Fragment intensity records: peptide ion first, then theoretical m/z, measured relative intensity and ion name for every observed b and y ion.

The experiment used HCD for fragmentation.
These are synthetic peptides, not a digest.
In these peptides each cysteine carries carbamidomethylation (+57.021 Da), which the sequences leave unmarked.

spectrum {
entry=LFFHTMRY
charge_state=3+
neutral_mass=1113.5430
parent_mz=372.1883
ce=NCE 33
mz|Int. %|Annotation
182.081|3|y1
338.182|7|y2
354.168|60|y5^2+
389.191|4|b6^2+
427.703|8|y6^2+
469.223|20|y3
501.237|3|y7^2+
570.270|100|y4
707.329|57|y5
854.398|10|y6
}

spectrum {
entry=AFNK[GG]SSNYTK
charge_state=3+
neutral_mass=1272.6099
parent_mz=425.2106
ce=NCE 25
mz|Int. %|Annotation
147.113|15|y1
219.113|40|b2
248.160|20|y2
288.150|14|b4^2+
306.653|4|y5^2+
333.156|6|b3
411.224|24|y3
471.238|42|y7^2+
525.267|30|y4
528.259|76|y8^2+
575.294|5|b4
601.794|24|y9^2+
612.299|46|y5
699.331|100|y6
863.401|4|b7
941.469|6|y7
}

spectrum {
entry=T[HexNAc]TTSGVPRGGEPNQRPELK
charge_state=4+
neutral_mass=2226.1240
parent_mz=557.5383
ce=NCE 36
mz|Int. %|Annotation
147.113|7|y1
260.197|10|y2
486.292|3|y4
491.277|9|y8^2+
574.308|1|y16^3+
607.990|9|y17^3+
641.673|3|y18^3+
739.397|22|y13^2+
788.931|5|y14^2+
817.442|30|y15^2+
860.958|58|y16^2+
884.495|1|y7
911.482|100|y17^2+
962.006|7|y18^2+
981.548|9|y8
}

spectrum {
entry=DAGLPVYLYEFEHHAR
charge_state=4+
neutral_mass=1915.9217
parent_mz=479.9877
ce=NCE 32
mz|Int. %|Annotation
175.119|21|y1
187.071|28|b2
192.111|2|y3^2+
244.093|55|b3
246.156|22|y2
260.641|17|y4^2+
325.162|3|y5^2+
357.177|33|b4
363.502|3|y8^3+
383.215|40|y3
398.696|34|y6^2+
463.217|31|y7^2+
520.274|47|y4
520.925|14|y12^3+
544.749|100|y8^2+
553.298|12|b6
601.291|52|y9^2+
649.316|29|y5
682.823|53|y10^2+
716.361|9|b7
732.357|9|y11^2+
780.883|9|y12^2+
796.385|53|y6
925.427|38|y7
1088.491|28|y8
1201.575|3|y9
}

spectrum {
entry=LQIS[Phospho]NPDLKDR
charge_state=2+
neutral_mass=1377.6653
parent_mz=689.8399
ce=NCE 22
mz|Int. %|Annotation
175.119|44|y1
242.150|79|b2
290.146|24|y2
355.234|20|b3
418.241|16|y3
531.325|34|y4
569.269|44|y9^2+
636.275|26|b5
743.405|100|y6
848.355|21|b7
857.448|37|y7
1024.446|41|y8
1137.530|29|y9
1204.561|19|b10
}

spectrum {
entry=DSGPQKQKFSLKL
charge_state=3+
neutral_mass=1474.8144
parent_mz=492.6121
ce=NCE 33
mz|Int. %|Annotation
132.102|100|y1
203.066|53|b2
260.088|3|b3
260.197|74|y2
304.194|7|y5^2+
357.140|4|b4
368.242|11|y6^2+
373.281|13|y3
432.271|2|y7^2+
435.227|4|b8^2+
460.313|36|y4
485.199|9|b5
496.319|15|y8^2+
508.762|15|b9^2+
552.278|6|b10^2+
560.348|7|y9^2+
607.381|46|y5
608.874|53|y10^2+
613.294|5|b6
637.385|92|y11^2+
672.867|43|b12^2+
680.901|19|y12^2+
735.476|11|y6
741.353|17|b7
863.535|5|y7
869.448|6|b8
991.630|7|y8
1016.516|2|b9
1103.548|1|b10
1216.632|3|b11
}

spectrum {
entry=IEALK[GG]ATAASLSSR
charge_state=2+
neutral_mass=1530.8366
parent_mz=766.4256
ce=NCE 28
mz|Int. %|Annotation
175.119|3|y1
243.134|18|b2
262.151|3|y2
314.171|38|b3
349.183|7|y3
427.255|20|b4
462.267|5|y4
549.299|15|y5
553.302|20|y10^2+
609.844|19|y11^2+
620.336|19|y6
645.362|25|y12^2+
669.393|19|b5
691.373|24|y7
709.884|15|y13^2+
740.430|11|b6
792.421|52|y8
841.478|4|b7
863.458|100|y9
912.515|4|b8
983.552|3|b9
1070.584|1|b10
1105.596|43|y10
1183.668|1|b11
1218.680|8|y11
1289.717|12|y12
1418.760|1|y13
}

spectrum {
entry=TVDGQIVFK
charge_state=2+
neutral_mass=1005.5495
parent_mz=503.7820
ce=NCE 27
mz|Int. %|Annotation
147.113|3|y1
201.123|26|b2
294.181|6|y2
316.150|2|b3
393.250|5|y3
506.334|3|y4
634.392|2|y5
691.414|12|y6
806.441|100|y7
905.509|4|y8
}

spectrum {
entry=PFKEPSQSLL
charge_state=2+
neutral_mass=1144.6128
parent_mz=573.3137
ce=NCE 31
mz|Int. %|Annotation
132.102|68|y1
245.128|51|b2
245.186|58|y2
343.679|11|b6^2+
373.223|31|b3
407.708|29|b7^2+
451.224|100|b8^2+
502.266|78|b4
507.766|51|b9^2+
599.319|10|b5
644.361|44|y6
686.351|18|b6
814.409|46|b7
1014.525|26|b9
1048.567|51|y9
}

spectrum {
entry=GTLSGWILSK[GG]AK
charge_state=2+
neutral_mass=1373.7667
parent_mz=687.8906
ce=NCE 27
mz|Int. %|Annotation
147.113|27|y1
159.076|6|b2
218.150|10|y2
359.193|22|b4
460.288|19|y3
547.320|60|y4
552.314|17|y9^2+
602.293|14|b6
608.856|30|y10^2+
660.404|100|y5
715.377|17|b7
773.488|100|y6
828.461|9|b8
959.567|52|y7
1016.589|92|y8
1103.621|88|y9
1157.631|6|b10
1216.705|16|y10
}

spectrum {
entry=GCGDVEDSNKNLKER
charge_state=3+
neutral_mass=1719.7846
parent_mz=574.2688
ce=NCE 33
mz|Int. %|Annotation
175.119|6|y1
218.059|18|b2
275.081|1|b3
304.162|4|y2
390.108|2|b4
394.243|1|y6^2+
451.264|2|y7^2+
494.780|10|y8^2+
552.294|12|y9^2+
616.815|21|y10^2+
659.383|14|y5
666.349|28|y11^2+
723.863|15|y12^2+
752.374|100|y13^2+
787.478|6|y6
901.521|3|y7
988.553|6|y8
1103.580|9|y9
1232.623|4|y10
}

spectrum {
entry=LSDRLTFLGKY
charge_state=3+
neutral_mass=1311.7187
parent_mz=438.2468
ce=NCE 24
mz|Int. %|Annotation
182.081|4|y1
201.123|4|b2
240.644|2|y4^2+
310.176|2|y2
314.179|3|y5^2+
343.695|4|b6^2+
367.198|11|y3
417.229|2|b7^2+
472.251|2|b4
473.771|1|b8^2+
480.282|11|y4
499.295|2|y8^2+
556.809|24|y9^2+
585.336|2|b5
600.325|100|y10^2+
627.350|8|y5
686.383|6|b6
728.398|1|y6
833.452|8|b7
}

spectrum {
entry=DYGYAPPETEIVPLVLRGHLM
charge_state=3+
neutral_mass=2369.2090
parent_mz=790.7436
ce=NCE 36
mz|Int. %|Annotation
150.058|8|y1
263.142|6|y2
279.098|54|b2
336.119|100|b3
499.182|17|b4
518.310|12|y9^2+
570.219|10|b5
613.324|4|y5
726.408|6|y6
825.476|6|y7
852.479|10|y15^2+
901.006|94|y16^2+
936.524|4|y17^2+
938.560|2|y8
957.504|4|b17^2+
1035.613|58|y9
1134.682|15|y10
1247.766|6|y11
}